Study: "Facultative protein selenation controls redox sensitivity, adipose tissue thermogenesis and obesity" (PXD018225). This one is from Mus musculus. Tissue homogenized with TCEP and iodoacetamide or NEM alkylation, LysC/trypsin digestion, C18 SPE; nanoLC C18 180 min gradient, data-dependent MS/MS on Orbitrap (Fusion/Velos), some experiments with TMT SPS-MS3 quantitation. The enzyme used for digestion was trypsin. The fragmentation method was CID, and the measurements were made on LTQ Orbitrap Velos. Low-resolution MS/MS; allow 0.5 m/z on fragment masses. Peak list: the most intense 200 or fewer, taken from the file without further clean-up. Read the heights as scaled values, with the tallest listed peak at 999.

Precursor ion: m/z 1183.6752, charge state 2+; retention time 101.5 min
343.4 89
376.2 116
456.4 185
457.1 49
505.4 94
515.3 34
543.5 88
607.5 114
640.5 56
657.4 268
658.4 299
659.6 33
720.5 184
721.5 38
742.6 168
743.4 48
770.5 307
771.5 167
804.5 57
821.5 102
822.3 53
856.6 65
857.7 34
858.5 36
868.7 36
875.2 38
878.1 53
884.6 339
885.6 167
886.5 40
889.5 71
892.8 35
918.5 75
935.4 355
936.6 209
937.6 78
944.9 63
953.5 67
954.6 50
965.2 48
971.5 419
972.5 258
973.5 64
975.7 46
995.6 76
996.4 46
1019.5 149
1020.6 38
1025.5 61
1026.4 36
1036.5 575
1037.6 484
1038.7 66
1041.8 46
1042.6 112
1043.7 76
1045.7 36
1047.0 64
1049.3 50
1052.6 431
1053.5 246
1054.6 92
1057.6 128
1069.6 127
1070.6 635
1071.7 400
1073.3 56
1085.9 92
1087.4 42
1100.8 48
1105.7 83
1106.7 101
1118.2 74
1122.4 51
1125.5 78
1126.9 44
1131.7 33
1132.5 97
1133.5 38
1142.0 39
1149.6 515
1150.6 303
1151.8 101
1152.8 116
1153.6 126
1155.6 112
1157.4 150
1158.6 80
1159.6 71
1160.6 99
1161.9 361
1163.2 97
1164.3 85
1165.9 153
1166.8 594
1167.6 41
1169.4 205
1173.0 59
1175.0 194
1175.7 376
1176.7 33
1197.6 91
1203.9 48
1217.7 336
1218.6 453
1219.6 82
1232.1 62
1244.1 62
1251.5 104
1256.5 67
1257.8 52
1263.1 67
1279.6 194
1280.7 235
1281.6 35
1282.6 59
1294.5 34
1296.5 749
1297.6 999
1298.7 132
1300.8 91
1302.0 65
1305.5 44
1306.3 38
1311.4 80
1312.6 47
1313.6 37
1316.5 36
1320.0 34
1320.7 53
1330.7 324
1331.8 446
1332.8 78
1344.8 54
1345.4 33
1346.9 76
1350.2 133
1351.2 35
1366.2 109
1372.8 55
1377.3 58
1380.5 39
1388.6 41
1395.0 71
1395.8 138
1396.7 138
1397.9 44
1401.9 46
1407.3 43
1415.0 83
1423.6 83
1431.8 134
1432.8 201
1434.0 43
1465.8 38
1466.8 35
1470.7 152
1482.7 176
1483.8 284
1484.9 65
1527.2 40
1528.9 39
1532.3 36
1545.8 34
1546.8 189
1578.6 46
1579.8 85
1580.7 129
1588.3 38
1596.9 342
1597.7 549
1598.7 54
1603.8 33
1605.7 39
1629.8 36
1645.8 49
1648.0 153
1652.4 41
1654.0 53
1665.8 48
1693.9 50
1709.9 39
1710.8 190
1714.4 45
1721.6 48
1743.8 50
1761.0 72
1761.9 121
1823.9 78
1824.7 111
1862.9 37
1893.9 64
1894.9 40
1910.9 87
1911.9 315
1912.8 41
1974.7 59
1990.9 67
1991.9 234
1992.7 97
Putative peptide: [+229.1629]-LLSNINSVFLTNTNTEK[+229.1629], firm
PTMs: a TMT 6/10/11-plex tag on the N-terminus and a TMT 6/10/11-plex tag on K17; Calculated mass: 2365.3259 Da; Explained intensity: 41%; Bond coverage: 16 of 16; Protein's organism: Mus musculus; Order not fixed by the main ion series: none
Fragment assignments:
mz,ion
376.2,y1
505.4,y2
720.5,y4
821.5,y5
935.4,y6
1036.5,y7
1149.6,y8
1296.5,y9
1395.8,y10
1482.7,y11
1596.9,y12
1709.9,y13
1823.9,y14
1910.9,y15
343.4,b1
456.4,b2
543.5,b3
657.4,b4
770.5,b5
884.6,b6
971.5,b7
1070.6,b8
1217.7,b9
1330.7,b10
1431.8,b11
1545.8,b12
1761.0,b14
804.5,y5-NH3
918.5,y6-NH3
1019.5,y7-NH3
1131.7,y8-H2O
1132.5,y8-NH3
1279.6,y9-NH3
1465.8,y11-NH3
1579.8,y12-NH3
953.5,b7-H2O
1052.6,b8-H2O
1528.9,b12-NH3
1629.8,b13-NH3
515.3,a3
742.6,a5
856.6,a6
721.5,y4 M+1
771.5,b5 M+1
822.3,y5 M+1
885.6,b6 M+1
936.6,y6 M+1
972.5,b7 M+1
1020.6,y7-NH3 M+1
1053.5,b8-H2O M+1
1071.7,b8 M+1
1133.5,y8-NH3 M+1
1150.6,y8 M+1
1396.7,y10 M+1
1466.8,y11-NH3 M+1